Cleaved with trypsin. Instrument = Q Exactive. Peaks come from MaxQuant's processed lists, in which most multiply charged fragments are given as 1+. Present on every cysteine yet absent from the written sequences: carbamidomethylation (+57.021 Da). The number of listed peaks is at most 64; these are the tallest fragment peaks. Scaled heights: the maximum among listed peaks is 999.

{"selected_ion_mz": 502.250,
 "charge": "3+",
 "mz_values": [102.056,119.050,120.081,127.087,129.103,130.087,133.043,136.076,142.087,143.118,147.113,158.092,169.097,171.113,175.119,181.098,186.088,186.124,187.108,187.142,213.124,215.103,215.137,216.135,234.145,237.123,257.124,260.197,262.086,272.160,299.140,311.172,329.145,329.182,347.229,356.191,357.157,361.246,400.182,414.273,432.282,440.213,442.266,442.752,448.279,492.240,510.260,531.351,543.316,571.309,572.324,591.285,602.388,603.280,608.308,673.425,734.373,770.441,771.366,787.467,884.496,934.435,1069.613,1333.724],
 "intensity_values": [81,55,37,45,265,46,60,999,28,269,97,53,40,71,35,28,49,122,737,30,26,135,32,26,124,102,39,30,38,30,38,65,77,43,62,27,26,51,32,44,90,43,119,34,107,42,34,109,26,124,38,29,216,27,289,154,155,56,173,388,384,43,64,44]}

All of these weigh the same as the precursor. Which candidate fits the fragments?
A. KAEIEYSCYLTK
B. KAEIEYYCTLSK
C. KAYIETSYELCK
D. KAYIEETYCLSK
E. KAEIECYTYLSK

B, that is, KAEIEYYCTLSK.

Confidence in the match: high, 99%
Peak identities: 147.11 (y1), 234.15 (y2), 347.23 (y3), 448.28 (y4), 608.31 (y5), 771.37 (y6), 934.44 (y7), 329.18 (b3), 442.27 (b4), 571.31 (b5), 734.37 (b6), 129.10 (y1-H2O), 130.09 (y1-NH3), 216.14 (y2-H2O), 591.29 (y5-NH3), 311.17 (b3-H2O), 213.12 (b4-NH3^2+), 440.21 (b7-H2O^2+), 414.27 (a4), 543.32 (a5), 102.06 (imm. E), 133.04 (imm. C(cam)), 136.08 (imm. Y)